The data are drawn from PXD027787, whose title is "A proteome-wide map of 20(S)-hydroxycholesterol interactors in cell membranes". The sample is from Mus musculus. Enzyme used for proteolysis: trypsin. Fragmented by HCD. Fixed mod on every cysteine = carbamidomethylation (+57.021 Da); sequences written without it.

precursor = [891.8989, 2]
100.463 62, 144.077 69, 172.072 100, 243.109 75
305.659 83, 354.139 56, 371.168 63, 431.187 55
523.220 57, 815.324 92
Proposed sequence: [Carbamyl]-QAQLQDAGIYECESK - uncertain, 40%; another sequence or form - uncertain, 60%
Measured neutral mass: 1781.783 Da
Matched peaks:
* 172.072 = b1
* 815.324 = y6
* 243.109 = b2
* 144.077 = a1
* 371.168 = b3
* 523.220 = y4
* 354.139 = b3-NH3